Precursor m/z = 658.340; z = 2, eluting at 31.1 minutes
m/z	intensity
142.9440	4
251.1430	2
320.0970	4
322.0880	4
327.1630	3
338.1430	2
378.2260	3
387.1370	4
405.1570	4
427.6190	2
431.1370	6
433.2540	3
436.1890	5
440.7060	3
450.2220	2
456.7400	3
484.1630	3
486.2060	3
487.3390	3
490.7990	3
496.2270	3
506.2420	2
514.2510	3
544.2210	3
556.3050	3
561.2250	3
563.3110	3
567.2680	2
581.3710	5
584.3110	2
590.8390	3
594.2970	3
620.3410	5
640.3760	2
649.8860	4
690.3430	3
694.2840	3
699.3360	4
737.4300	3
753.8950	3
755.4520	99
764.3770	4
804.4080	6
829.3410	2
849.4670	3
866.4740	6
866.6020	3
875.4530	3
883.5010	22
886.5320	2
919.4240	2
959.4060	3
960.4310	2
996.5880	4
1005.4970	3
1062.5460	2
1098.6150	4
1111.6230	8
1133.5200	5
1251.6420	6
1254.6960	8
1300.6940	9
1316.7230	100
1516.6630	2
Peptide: GM[Oxidation]DLQPGNALKR
Conf.: very likely
Modifications: oxidation on M2
Matched intensity: 36%
Backbone bonds with an ion: 5 of 11
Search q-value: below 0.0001
Protein's organism: Homo sapiens
Neutral mass: 1314.665 Da
Ion assignments: [(755.45, "y7+"), (883.50, "y8+"), (1111.62, "y10+"), (866.47, "y8-NH3+"), (320.10, "b3+"), (996.59, "y9+"), (561.23, "b5+"), (556.31, "y10++"), (378.23, "y7++"), (487.34, "y4+"), (829.34, "b8+")]

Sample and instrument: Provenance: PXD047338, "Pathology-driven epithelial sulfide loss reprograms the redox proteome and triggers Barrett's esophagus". Sample origin: Homo sapiens. Experimental condition: material: esophageal biopsy. Protease used: trypsin. Instrument for these spectra: timsTOF Pro 2.